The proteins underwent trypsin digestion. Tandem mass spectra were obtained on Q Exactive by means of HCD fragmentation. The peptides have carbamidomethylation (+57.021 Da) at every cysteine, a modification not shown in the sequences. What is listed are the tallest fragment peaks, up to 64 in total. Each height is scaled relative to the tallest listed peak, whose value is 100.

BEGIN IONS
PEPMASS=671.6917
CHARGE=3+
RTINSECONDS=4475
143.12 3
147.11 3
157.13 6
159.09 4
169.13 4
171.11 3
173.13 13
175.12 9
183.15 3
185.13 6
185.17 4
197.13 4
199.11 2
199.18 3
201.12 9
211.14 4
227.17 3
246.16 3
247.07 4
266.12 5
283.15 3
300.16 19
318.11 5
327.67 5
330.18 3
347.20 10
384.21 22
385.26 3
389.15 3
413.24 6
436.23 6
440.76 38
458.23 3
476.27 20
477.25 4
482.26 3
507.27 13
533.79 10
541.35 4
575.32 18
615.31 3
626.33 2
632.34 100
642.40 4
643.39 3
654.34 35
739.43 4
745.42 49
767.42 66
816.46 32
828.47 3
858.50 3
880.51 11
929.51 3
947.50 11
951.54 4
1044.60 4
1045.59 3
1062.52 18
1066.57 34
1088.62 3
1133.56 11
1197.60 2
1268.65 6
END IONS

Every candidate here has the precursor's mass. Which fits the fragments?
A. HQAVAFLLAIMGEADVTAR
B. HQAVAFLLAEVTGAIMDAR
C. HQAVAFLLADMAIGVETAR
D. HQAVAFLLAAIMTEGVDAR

Choice C (HQAVAFLLADMAIGVETAR).

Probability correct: 99%
Matched peaks: y1 at 175.12, y2 at 246.16, y3 at 347.20, y5 at 575.32, y6 at 632.34, y7 at 745.42, y8 at 816.46, y9 at 947.50, y10 at 1062.52, y11 at 1133.56, b2 at 266.12, b4 at 436.23, b5 at 507.27, b6 at 654.34, b6²⁺ at 327.67, b7 at 767.42, b7²⁺ at 384.21, b8 at 880.51, b8²⁺ at 440.76, b9 at 951.54, b10 at 1066.57, b10²⁺ at 533.79, b11 at 1197.60, b12 at 1268.65, y3-NH3 at 330.18, y4-H2O at 458.23, y6-NH3 at 615.31, a7 at 739.43, int. AV-CO at 143.12, int. LA-CO at 157.13, int. AV at 171.11, int. LA at 185.13, int. LL-CO at 199.18, int. LL at 227.17, int. DM at 247.07, int. LAD at 300.16, int. ADM at 318.11, int. ADMA at 389.15, int. LLAD at 413.24